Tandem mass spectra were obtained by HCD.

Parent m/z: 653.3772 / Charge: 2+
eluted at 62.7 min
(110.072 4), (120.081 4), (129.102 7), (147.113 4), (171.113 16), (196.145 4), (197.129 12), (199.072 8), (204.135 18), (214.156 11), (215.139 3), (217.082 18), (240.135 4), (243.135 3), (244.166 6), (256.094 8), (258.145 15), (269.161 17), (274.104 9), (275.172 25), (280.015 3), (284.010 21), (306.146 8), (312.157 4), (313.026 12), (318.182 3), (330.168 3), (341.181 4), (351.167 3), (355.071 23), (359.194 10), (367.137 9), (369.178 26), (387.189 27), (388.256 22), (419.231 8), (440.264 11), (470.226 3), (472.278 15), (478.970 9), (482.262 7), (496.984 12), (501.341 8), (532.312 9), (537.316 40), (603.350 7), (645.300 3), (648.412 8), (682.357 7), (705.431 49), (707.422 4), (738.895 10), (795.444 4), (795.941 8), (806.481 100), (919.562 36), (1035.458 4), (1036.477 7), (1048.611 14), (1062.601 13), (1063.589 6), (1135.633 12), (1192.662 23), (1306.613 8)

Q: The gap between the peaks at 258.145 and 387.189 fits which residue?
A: Between the peaks lies a gap of 129.044, matching glutamate (E), for which the residue mass is 129.043.

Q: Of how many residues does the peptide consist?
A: It has 13 residues.

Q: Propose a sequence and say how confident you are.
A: LGSEITGFLLAGK
Est. probability: 99%
Not ruled out: none

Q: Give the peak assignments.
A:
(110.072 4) [n/a], (120.081 4) [immonium F], (129.102 7) [y1-H2O], (147.113 4) [y1], (171.113 16) [b2], (196.145 4) [n/a], (197.129 12) [IT-H2O internal], (199.072 8) [SE-H2O internal], (204.135 18) [y2], (214.156 11) [n/a], (215.139 3) [IT internal], (217.082 18) [SE internal], (240.135 4) [b3-H2O], (243.135 3) [EI internal], (244.166 6) [n/a], (256.094 8) [GSE-H2O internal], (258.145 15) [b3], (269.161 17) [n/a], (274.104 9) [GSE internal], (275.172 25) [y3], (280.015 3) [n/a], (284.010 21) [n/a], (306.146 8) [TGF internal], (312.157 4) [SEI-H2O internal], (313.026 12) [n/a], (318.182 3) [GFL internal], (330.168 3) [SEI internal], (341.181 4) [n/a], (351.167 3) [n/a], (355.071 23) [n/a], (359.194 10) [a4], (367.137 9) [n/a], (369.178 26) [b4-H2O], (387.189 27) [b4], (388.256 22) [y4], (419.231 8) [ITGF internal], (440.264 11) [n/a], (470.226 3) [n/a], (472.278 15) [n/a], (478.970 9) [n/a], (482.262 7) [b5-H2O], (496.984 12) [n/a], (501.341 8) [y5], (532.312 9) [n/a], (537.316 40) [n/a], (603.350 7) [n/a], (645.300 3) [n/a], (648.412 8) [y6], (682.357 7) [n/a], (705.431 49) [y7], (707.422 4) [n/a], (738.895 10) [n/a], (795.444 4) [n/a], (795.941 8) [n/a], (806.481 100) [y8], (919.562 36) [y9], (1035.458 4) [n/a], (1036.477 7) [n/a], (1048.611 14) [y10], (1062.601 13) [n/a], (1063.589 6) [n/a], (1135.633 12) [y11], (1192.662 23) [y12], (1306.613 8) [n/a]